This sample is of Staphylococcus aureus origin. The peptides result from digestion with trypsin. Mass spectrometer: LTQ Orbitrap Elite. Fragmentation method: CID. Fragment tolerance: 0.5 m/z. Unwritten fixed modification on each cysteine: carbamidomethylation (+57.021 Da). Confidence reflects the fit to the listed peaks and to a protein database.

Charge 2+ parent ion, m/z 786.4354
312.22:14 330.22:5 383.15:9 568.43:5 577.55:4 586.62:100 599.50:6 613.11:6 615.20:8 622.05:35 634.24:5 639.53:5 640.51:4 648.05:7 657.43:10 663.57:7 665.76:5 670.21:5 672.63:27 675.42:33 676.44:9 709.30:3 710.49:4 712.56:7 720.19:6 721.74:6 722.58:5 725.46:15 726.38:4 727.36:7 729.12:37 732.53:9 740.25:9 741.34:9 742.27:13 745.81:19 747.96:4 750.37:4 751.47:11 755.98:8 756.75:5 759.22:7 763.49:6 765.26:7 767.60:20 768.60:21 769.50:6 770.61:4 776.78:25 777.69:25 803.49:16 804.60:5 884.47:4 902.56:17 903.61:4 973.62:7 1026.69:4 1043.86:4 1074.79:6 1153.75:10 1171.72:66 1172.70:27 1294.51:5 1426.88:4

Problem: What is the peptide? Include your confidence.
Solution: DLTAPTAVKPTTSAAK (prob. 99%)

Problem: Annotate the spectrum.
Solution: 586.62 (y12++) | 1171.72 (y12) | 729.12 (y15++) | 622.05 (y13++) | 675.42 (y7) | 1172.70 (y12 iso1) | 672.63 (y14++) | 777.69 (prec-H2O++) | 902.56 (y9) | 803.49 (y8) | 312.22 (b3-H2O) | 751.47 (b8-H2O) | 657.43 (y7-H2O) | 1153.75 (y12-H2O) | 383.15 (b4-H2O) | 676.44 (y7 iso1) | 973.62 (y10) | 599.50 (b6) | 1074.79 (y11) | 330.22 (b3) | 804.60 (y8 iso1) | 670.21 (b7) | 884.47 (y9-H2O) | 903.61 (y9 iso1)

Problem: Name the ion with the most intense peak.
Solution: The signal at m/z 586.62 is annotated y12++: the last 12 residues (PTAVKPTTSAAK), charge 2+.

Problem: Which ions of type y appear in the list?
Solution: y7, y8, y9, y10, y11, y12, y13, y14 and y15.

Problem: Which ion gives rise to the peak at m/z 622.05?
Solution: The ion y13++ accounts for m/z 622.05: the last 13 residues (APTAVKPTTSAAK), charge 2+.

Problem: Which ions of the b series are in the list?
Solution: b3, b6 and b7.